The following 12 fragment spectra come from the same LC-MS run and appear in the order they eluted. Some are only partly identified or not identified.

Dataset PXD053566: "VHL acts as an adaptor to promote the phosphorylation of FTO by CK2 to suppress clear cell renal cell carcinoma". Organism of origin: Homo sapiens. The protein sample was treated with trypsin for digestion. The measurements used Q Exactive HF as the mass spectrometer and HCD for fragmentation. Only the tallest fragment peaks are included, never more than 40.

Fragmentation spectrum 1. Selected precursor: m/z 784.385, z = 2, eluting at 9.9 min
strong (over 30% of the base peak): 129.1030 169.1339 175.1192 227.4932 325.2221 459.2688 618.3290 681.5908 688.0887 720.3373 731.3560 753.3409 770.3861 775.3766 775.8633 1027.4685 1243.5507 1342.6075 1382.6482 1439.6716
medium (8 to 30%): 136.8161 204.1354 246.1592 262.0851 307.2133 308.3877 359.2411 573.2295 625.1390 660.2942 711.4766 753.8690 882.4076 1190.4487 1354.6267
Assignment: KPVTDAE(cam)NC(cam)HLAR (confidence 0.70) / anything else (confidence 0.30)
Precursor neutral mass: 1566.755 Da
Explained peaks:
175.1192 → y(1)
246.1592 → y(2)
307.2133 → b(3)-H2O
325.2221 → b(3)
359.2411 → y(3)
720.3373 → y(12)²⁺
753.3409 → y(6)-NH3
770.3861 → y(6)
775.3766 → prec-H2O²⁺
775.8633 → prec-NH3²⁺
1027.4685 → y(8)
1243.5507 → y(10)
1342.6075 → y(11)
1439.6716 → y(12)

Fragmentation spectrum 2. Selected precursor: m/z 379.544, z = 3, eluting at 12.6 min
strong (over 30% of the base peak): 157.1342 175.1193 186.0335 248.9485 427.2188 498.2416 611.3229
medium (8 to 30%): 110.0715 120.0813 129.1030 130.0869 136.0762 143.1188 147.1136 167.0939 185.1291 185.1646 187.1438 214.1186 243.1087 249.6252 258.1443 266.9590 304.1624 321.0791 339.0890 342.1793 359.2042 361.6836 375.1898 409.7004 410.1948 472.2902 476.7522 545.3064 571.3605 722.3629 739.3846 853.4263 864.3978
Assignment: ALVNQLH(cam)ER (confidence 0.75) / anything else (confidence 0.25)
Precursor neutral mass: 1135.610 Da
Explained peaks:
110.0715 → immonium H
157.1342 → a(2)
175.1193 → y(1)
185.1291 → b(2)
214.1186 → int VN
243.1087 → int NQ
249.6252 → y(3)²⁺
304.1624 → y(2)
342.1793 → int VNQ
361.6836 → y(5)-NH3²⁺
427.2188 → y(6)²⁺
476.7522 → y(7)²⁺
498.2416 → y(3)
611.3229 → y(4)
722.3629 → y(5)-NH3
739.3846 → y(5)
853.4263 → y(6)

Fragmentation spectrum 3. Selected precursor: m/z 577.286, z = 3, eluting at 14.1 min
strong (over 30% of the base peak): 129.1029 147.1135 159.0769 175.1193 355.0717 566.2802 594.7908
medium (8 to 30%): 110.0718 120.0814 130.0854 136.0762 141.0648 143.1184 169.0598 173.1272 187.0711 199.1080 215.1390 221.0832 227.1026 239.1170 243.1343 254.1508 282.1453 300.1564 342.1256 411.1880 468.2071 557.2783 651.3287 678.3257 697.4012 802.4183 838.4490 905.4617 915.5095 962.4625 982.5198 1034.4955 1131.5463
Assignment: unidentified
Precursor neutral mass: 1728.836 Da

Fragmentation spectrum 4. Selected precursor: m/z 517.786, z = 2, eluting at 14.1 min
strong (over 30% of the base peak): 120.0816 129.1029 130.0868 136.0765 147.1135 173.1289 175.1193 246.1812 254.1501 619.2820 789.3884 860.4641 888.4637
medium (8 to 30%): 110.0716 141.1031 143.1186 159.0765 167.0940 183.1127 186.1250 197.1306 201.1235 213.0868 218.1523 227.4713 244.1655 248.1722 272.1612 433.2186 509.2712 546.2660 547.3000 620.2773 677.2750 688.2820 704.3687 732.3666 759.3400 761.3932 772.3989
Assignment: RFEE(cam)LGVK (confidence 0.70) / anything else (confidence 0.30)
Precursor neutral mass: 1033.557 Da
Explained peaks:
120.0816 → immonium F
129.1029 → y(1)-H2O
130.0868 → y(1)-NH3
147.1135 → y(1)
246.1812 → y(2)
433.2186 → b(3)
509.2712 → prec-NH3²⁺
619.2820 → b(4)
704.3687 → a(5)
732.3666 → b(5)
761.3932 → a(6)
789.3884 → b(6)
860.4641 → a(7)
888.4637 → b(7)

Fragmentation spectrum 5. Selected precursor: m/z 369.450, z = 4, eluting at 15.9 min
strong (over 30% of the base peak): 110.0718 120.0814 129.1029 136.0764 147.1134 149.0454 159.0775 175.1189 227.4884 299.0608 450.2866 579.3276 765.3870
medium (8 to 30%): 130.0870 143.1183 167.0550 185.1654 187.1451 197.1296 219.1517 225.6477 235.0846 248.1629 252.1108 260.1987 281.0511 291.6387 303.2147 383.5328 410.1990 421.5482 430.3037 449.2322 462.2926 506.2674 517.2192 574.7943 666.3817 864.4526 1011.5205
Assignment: LVNHFVE(cam)EFKR (confidence 0.70) / anything else (confidence 0.30)
Precursor neutral mass: 1473.771 Da
Explained peaks:
110.0718 → immonium H
120.0814 → immonium F
175.1189 → y(1)
185.1654 → a(2)
225.6477 → y(3)²⁺
252.1108 → int NH
303.2147 → y(2)
383.5328 → y(8)³⁺
421.5482 → y(9)³⁺
450.2866 → y(3)
506.2674 → y(7)²⁺
574.7943 → y(8)²⁺
579.3276 → y(4)
765.3870 → y(5)
864.4526 → y(6)
1011.5205 → y(7)

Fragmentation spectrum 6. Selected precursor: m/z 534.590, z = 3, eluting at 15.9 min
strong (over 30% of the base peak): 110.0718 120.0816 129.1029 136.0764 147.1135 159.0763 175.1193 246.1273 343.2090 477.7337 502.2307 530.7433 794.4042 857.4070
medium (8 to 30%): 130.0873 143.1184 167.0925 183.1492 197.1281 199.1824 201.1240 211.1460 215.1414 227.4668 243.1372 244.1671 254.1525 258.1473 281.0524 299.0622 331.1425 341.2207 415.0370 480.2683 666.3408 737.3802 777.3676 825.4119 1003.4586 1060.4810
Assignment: EGLELPE(cam)DEEEKK (confidence 0.15) / (cam)-EGLELPEDEEEKK (confidence 0.10) / EGLE(cam)LPEDEEEKK (confidence 0.10) / E(cam)GLELPEDEEEKK (confidence 0.05) / anything else (confidence 0.60)
The fragments leave the site open.
Precursor neutral mass: 1600.748 Da
Explained peaks (best match):
129.1029 → y(1)-H2O
130.0873 → y(1)-NH3
147.1135 → y(1)
159.0763 → a(2)
258.1473 → y(4)-H2O²⁺
530.7433 → y(8)²⁺
777.3676 → y(6)
825.4119 → b(7)
1060.4810 → y(8)

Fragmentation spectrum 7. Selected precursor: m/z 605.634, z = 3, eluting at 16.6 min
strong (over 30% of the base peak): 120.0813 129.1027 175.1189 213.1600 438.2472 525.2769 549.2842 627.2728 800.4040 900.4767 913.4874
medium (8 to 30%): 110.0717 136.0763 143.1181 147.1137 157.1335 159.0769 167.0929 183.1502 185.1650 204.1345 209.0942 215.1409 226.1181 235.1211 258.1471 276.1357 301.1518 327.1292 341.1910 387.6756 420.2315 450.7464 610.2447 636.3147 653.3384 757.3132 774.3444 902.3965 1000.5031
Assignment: (cam)-DKPDNFQLFQSPHGK (confidence 0.40) / D(cam)KPDNFQLFQSPHGK (confidence 0.25) / anything else (confidence 0.35)
The fragments leave the site open.
Precursor neutral mass: 1813.880 Da
Explained peaks (best match):
110.0717 → immonium H
120.0813 → immonium F
129.1027 → y(1)-H2O
147.1137 → y(1)
204.1345 → y(2)
235.1211 → int PH
276.1357 → int FQ
301.1518 → b(2)
327.1292 → int PDN
341.1910 → y(3)
387.6756 → b(6)²⁺
438.2472 → y(4)
525.2769 → y(5)
610.2447 → b(5)-NH3
627.2728 → b(5)
636.3147 → y(6)-NH3
653.3384 → y(6)
757.3132 → b(6)-NH3
774.3444 → b(6)
800.4040 → y(7)
902.3965 → b(7)
913.4874 → y(8)

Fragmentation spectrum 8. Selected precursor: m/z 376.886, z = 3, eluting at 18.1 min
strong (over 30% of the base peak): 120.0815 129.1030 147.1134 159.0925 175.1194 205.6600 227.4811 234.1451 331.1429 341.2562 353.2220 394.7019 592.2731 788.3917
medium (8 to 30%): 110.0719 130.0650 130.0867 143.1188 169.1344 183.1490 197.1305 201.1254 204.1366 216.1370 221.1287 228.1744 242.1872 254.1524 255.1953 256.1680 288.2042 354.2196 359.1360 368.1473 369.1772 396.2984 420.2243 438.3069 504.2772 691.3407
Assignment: IKVPVD(cam)WSK (confidence 0.90)
PTMs: carbamidomethylation on D6
Intensity explained: 49%
Cleavages seen: 7 of 8
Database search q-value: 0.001
Protein: Plastin-3 (PLS3, P13797)
Precursor neutral mass: 1127.636 Da
Explained peaks:
129.1030 → y(1)-H2O
130.0867 → y(1)-NH3
147.1134 → y(1)
159.0925 → immonium W
216.1370 → y(2)-H2O
234.1451 → y(2)
242.1872 → b(2)
341.2562 → b(3)
369.1772 → int PVD(cam)
394.7019 → y(6)²⁺
420.2243 → y(3)
438.3069 → b(4)
592.2731 → y(4)
691.3407 → y(5)
788.3917 → y(6)

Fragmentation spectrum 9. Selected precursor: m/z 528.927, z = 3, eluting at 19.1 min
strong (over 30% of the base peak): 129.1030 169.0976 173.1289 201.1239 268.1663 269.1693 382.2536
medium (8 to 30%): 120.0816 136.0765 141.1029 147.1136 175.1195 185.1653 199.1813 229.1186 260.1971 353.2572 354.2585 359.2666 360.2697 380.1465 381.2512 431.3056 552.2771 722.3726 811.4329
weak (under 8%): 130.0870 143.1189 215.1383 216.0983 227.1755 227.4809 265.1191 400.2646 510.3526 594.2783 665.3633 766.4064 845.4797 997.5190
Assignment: SLTND(cam)WEDHLAVK (confidence 0.35) / anything else (confidence 0.65)
Precursor neutral mass: 1583.759 Da
Explained peaks:
129.1030 → y(1)-H2O
130.0870 → y(1)-NH3
147.1136 → y(1)
173.1289 → a(2)
201.1239 → b(2)
665.3633 → y(6)-NH3
811.4329 → y(7)
997.5190 → y(8)

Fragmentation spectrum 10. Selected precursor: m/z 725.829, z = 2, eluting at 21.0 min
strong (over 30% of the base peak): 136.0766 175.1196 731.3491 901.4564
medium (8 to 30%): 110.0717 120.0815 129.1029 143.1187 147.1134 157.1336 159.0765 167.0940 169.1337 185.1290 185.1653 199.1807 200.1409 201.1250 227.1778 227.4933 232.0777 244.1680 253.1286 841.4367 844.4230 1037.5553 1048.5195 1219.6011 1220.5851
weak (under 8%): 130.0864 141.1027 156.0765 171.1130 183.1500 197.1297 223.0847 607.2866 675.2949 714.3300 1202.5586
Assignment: AC(cam)GNFGIPC(cam)E(cam)LR (confidence 0.70) / anything else (confidence 0.30)
Precursor neutral mass: 1449.643 Da
Explained peaks:
120.0815 → immonium F
143.1187 → int GI-CO
171.1130 → int GI
175.1196 → y(1)
232.0777 → b(2)
714.3300 → y(5)-NH3
731.3491 → y(5)
844.4230 → y(6)
901.4564 → y(7)
1048.5195 → y(8)
1202.5586 → y(10)-NH3
1219.6011 → y(10)

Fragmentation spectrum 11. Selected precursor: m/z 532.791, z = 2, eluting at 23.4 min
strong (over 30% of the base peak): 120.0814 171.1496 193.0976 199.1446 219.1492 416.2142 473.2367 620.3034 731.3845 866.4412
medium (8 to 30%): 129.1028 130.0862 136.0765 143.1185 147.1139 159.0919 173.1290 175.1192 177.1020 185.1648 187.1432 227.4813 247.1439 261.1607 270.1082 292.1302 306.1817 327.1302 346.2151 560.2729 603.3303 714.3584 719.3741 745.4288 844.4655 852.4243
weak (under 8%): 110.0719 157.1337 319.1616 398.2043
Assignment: VVFVFGPD(cam)K (confidence 0.90)
PTMs: carbamidomethylation on D8
Intensity explained: 63%
Cleavages seen: 7 of 8
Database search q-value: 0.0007
Protein: Peroxiredoxin-6 (PRDX6, P30041)
Precursor neutral mass: 1063.567 Da
Explained peaks:
120.0814 → immonium F
129.1028 → y(1)-H2O
130.0862 → y(1)-NH3
147.1139 → y(1)
171.1496 → a(2)
199.1446 → b(2)
219.1492 → int VF-CO
247.1439 → int VF
270.1082 → int PD(cam)
319.1616 → y(2)
327.1302 → int GPD(cam)
346.2151 → b(3)
398.2043 → y(3)-H2O
416.2142 → y(3)
473.2367 → y(4)
620.3034 → y(5)
719.3741 → y(6)
866.4412 → y(7)

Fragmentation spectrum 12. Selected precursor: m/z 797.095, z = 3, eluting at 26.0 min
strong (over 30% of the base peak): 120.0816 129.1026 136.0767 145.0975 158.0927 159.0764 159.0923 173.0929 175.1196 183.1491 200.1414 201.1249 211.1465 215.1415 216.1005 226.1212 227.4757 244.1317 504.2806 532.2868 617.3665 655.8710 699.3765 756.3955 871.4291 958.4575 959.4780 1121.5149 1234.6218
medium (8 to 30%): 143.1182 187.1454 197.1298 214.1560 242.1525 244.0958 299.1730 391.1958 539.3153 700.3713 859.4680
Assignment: TAAFLLPILSQIYSDGPGE(cam)ALR (confidence 0.65) / anything else (confidence 0.35)
Precursor neutral mass: 2388.263 Da
Explained peaks:
120.0816 → immonium F
136.0767 → immonium Y
145.0975 → a(2)
158.0927 → y(1)-NH3
173.0929 → b(2)
175.1196 → y(1)
201.1249 → int LS
226.1212 → b(3)-H2O
244.1317 → b(3)
391.1958 → b(4)
504.2806 → b(5)
539.3153 → int PILSQ
617.3665 → b(6)
699.3765 → y(6)
756.3955 → y(7)
871.4291 → y(8)
958.4575 → y(9)
1121.5149 → y(10)
1234.6218 → y(11)